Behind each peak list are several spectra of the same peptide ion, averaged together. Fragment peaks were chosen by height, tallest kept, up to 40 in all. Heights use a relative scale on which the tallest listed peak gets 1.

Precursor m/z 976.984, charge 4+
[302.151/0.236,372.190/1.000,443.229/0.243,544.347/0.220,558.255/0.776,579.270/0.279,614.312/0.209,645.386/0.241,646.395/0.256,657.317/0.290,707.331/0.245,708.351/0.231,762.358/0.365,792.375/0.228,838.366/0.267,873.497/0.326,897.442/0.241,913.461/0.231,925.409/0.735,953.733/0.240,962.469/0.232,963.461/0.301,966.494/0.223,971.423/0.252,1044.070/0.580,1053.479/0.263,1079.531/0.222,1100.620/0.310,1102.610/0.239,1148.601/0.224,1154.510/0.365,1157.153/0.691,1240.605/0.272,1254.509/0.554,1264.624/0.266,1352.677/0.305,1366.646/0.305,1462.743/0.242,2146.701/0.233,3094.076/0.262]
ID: Q[Gln->pyro-Glu]FLADVPAHTSFTN[Deamidated]AQLLEIMMAQDFQDLTGQVIK
Assignment confidence: strong, 90%
Modified residues: cyclisation to pyroglutamate on Q1 and deamidation on N14; Chemical formula: C175H270N42O55S2; Explained intensity: 30%; Bonds covered: 11 of 34; Source protein: Protein phosphatase CheZ (cheZ, P0A9H9); Location: 116-150
Assignments:
b3 372.190
b5 558.255
y8 873.497
b6 657.317
b4 443.229
y13 1462.743
y6 645.386
b9 962.469
b17++ 913.461
y10 1148.601
y5 544.347

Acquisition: Sampled organism(s): Escherichia coli. Fragmentation method: HCD.